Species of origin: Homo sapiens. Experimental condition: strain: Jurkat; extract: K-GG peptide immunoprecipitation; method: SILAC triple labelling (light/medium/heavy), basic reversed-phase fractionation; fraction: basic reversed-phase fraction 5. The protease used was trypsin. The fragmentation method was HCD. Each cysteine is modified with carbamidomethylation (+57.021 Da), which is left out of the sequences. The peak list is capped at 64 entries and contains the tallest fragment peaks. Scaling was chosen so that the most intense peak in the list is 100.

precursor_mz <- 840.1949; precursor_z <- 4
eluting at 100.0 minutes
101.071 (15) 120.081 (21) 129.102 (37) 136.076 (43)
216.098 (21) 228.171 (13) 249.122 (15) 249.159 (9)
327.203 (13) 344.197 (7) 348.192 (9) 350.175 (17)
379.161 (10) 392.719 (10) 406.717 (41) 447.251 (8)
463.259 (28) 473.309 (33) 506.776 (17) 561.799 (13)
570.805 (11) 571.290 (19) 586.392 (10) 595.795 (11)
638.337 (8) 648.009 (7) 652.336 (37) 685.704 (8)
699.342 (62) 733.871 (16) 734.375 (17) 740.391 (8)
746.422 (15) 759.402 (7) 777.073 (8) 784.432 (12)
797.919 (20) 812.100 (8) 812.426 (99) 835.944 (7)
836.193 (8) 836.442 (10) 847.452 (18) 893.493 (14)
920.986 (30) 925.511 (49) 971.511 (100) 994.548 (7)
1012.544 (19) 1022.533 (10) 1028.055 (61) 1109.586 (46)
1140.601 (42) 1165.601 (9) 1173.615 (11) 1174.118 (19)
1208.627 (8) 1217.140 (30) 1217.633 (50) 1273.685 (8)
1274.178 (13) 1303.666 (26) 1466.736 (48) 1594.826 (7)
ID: GRDLEQILSQYITFVKPAFEEFCLPTKK
Probability correct: 0.99
Elemental formula: C155H241N37O44S; Explained intensity: 91%; Bond coverage: 16 of 27; Precursor neutral mass: 3356.750 Da
Annotated peaks: immonium Q (101.071), immonium F (120.081), y1-H2O (129.102), immonium Y (136.076), int. SQ (216.098), int. VK (228.171), int. TF (249.122), int. PTK (327.203), int. TFV (348.192), b6^2 (350.175), int. SQY (379.161), b7^2 (406.717), y7^2 (447.251), b8^2 (463.259), y4 (473.309), b9^2 (506.776), b10-H2O^2 (561.799), b10^2 (570.805), y5 (586.392), y16^3 (648.009), b11^2 (652.336), y17^3 (685.704), b6 (699.342), y12^2 (733.871), y12^2 13C (734.375), y6 (746.422), b13^2 (759.402), a7 (784.432), y13^2 (797.919), b7 (812.426), precursor-NH3^4 (835.944), precursor-NH3^4 13C (836.193), precursor-NH3^4 13C2 (836.442), y14^2 (847.452), y7 (893.493), y15^2 (920.986), b8 (925.511), y16^2 (971.511), b9 (1012.544), y8 (1022.533), y17^2 (1028.055), y18^2 (1109.586), b10 (1140.601), y19^2 (1173.615), y19^2 13C (1174.118), y20-NH3^2 (1208.627), y20^2 (1217.140), y20^2 13C (1217.633), b11 (1303.666), y12 (1466.736), y13 (1594.826)